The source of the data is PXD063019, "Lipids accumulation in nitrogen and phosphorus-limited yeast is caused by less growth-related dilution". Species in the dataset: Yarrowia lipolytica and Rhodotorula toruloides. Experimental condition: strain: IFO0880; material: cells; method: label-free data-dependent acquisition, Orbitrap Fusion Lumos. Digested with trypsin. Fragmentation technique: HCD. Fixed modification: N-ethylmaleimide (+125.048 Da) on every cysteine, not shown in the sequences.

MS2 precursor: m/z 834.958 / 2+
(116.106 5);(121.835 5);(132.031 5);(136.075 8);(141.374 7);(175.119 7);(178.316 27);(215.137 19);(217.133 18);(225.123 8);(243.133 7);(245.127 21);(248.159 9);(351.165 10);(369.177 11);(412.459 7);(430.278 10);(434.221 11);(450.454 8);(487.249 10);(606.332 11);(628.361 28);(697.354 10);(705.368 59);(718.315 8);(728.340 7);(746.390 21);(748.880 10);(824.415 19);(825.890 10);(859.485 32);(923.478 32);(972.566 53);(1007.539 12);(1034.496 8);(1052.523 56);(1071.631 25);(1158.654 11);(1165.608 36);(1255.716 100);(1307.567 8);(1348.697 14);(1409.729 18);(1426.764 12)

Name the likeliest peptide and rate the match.
EIGNPSVLINMAGVVR
Conf.: very strong, 99%

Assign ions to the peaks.
175.119 -> y1; 430.278 -> y4; 746.390 -> y7; 859.485 -> y8; 972.566 -> y9; 1071.631 -> y10; 1158.654 -> y11; 1255.716 -> y12; 628.361 -> y12++; 1426.764 -> y14; 243.133 -> b2; 697.354 -> b7; 1409.729 -> y14-NH3; 225.123 -> b2-H2O; 215.137 -> a2
Probably co-isolated: DGSPFIEVNYLGETK (2+), giving 248.159 -> y2; 434.221 -> y4; 824.415 -> y7; 923.478 -> y8; 1052.523 -> y9; 1165.608 -> y10